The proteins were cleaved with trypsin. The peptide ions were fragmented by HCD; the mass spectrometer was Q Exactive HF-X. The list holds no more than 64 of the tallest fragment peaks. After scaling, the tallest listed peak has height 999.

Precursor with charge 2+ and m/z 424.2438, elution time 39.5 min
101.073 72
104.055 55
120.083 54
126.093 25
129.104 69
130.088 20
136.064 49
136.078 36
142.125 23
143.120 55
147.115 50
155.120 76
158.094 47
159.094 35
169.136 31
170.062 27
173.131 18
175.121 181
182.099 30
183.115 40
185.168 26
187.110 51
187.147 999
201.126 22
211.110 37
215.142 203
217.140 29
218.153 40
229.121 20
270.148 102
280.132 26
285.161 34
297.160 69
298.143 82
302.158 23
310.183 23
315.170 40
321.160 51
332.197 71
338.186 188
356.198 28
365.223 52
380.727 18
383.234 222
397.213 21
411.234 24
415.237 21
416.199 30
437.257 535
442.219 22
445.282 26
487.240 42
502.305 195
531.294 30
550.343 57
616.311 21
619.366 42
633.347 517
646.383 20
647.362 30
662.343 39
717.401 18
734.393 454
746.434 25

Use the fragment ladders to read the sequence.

The precursor appears at m/z 424.2438 with charge 2+; its neutral mass is 846.473 Da.

y ladder as read from the C-terminus, with water plus a proton (19.018) as the base:
y1 147.115: +128.097 = K
y2 218.153: +71.038 = A
y3 332.197: +114.044 = N
y4 445.282: +113.085 = L/I
y5 502.305: +57.023 = G
y6 633.347: +131.042 = M
y7 746.434: +113.087 = L/I
Taking the last y ion from MH+ leaves 101.05 = T

The matched sequence, TLMGLNAK, has a theoretical mass of 846.463 Da. These steps cannot tell L from I.

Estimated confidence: 99%
Peaks accounted for: 147.115 (y1), 218.153 (y2), 332.197 (y3), 445.282 (y4), 502.305 (y5), 633.347 (y6), 746.434 (y7), 215.142 (b2), 129.104 (y1-H2O), 130.088 (y1-NH3), 201.126 (y2-NH3), 315.170 (y3-NH3), 187.147 (a2), 415.237 (p-H2O 2+), 285.161 (internal GLN), 302.158 (internal LMG), 356.198 (internal GLNA), 416.199 (internal MGLN), 104.055 (Imm-M)